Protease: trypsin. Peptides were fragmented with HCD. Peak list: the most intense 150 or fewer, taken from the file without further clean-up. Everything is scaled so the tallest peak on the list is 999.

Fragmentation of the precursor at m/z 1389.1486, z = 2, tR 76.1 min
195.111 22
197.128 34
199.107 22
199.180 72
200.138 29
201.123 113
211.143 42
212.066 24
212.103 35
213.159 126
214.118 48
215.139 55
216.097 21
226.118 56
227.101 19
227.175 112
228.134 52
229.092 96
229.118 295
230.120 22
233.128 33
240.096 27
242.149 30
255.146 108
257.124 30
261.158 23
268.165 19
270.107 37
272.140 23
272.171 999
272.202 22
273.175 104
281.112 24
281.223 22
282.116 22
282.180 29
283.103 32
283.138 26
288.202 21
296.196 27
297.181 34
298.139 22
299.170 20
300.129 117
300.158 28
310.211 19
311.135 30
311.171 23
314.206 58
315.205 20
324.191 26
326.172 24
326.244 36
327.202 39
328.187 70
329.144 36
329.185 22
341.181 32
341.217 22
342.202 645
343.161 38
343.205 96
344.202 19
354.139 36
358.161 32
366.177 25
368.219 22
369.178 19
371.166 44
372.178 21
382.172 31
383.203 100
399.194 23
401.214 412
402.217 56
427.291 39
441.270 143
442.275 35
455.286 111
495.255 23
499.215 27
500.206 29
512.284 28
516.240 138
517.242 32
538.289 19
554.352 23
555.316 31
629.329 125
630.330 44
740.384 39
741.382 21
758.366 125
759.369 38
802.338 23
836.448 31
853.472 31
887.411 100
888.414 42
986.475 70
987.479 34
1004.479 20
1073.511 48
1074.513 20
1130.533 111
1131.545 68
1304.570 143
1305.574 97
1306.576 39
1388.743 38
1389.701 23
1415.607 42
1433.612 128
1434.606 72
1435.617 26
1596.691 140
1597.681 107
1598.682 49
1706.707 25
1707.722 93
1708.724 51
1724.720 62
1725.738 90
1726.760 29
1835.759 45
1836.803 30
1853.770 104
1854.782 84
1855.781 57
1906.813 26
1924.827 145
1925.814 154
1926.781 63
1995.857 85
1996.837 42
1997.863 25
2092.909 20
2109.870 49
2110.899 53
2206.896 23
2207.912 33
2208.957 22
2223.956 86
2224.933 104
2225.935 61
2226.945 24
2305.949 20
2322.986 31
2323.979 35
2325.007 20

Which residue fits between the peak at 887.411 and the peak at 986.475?
Here the gap is 99.064, a match for valine (V) with its residue mass of 99.068.

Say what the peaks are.
- EP-CO internal, 199.107
- IL-CO internal, 199.180
- a2+, 201.123
- LV internal, 213.159
- VN internal, 214.118
- EP internal, 227.101
- IL internal, 227.175
- NN internal, 229.092
- b2+, 229.118
- b2+ isotope, 230.120
- y2-NH3+, 255.146
- NAA internal, 257.124
- y2+, 272.171
- y2+ isotope, 273.175
- NNA internal, 300.129
- AEQ-H2O internal, 311.135
- a3+, 314.206
- b3-H2O+, 324.191
- ILV internal, 326.244
- LVN internal, 327.202
- AEQ internal, 329.144
- b3+, 342.202
- b3+ isotope, 343.205
- VEE internal, 358.161
- NNAA internal, 371.166
- EEI internal, 372.178
- y3-H2O+, 383.203
- y3+, 401.214
- y3+ isotope, 402.217
- a4+, 427.291
- DILV internal, 441.270
- DILV internal isotope, 442.275
- b4+, 455.286
- y4-NH3+, 499.215
- y4+, 516.240
- y4+ isotope, 517.242
- b5+, 554.352
- y5+, 629.329
- y5+ isotope, 630.330
- y6+, 758.366
- y6+ isotope, 759.369
- b8-NH3+, 836.448
- b8+, 853.472
- y7+, 887.411
- y7+ isotope, 888.414
- y8+, 986.475
- y8+ isotope, 987.479
- y9+, 1073.511
- y9+ isotope, 1074.513
- y10+, 1130.533
- y10+ isotope, 1131.545
- y11+, 1304.570
- y11+ isotope, 1305.574
- y11+ 2nd isotope, 1306.576
- y12-H2O+, 1415.607
- y12+, 1433.612
- y12+ isotope, 1434.606
- y12+ 2nd isotope, 1435.617
- y13+, 1596.691
- y13+ isotope, 1597.681
- y13+ 2nd isotope, 1598.682
- y14-H2O+, 1706.707
- y14-NH3+, 1707.722
- y14-NH3+ isotope, 1708.724
- y14+, 1724.720
- y15-H2O+, 1835.759
- y15+, 1853.770
- y15+ isotope, 1854.782
- y15+ 2nd isotope, 1855.781
- y16-H2O+, 1906.813
- y16+, 1924.827
- y16+ isotope, 1925.814
- y17+, 1995.857
- y18-NH3+, 2092.909
- y18+, 2109.870
- y19-NH3+, 2206.896
- y19-NH3+ isotope, 2207.912
- y19+, 2223.956
- y20-NH3+, 2305.949
- y20+, 2322.986
- y20+ isotope, 2323.979

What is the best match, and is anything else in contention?
IDILVNNAAEQYEC(pam)GSVEEIDEPR (confidence 0.90)

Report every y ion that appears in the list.
y2, y3, y4, y5, y6, y7, y8, y9, y10, y11, y12, y13, y14, y15, y16, y17, y18, y19 and y20.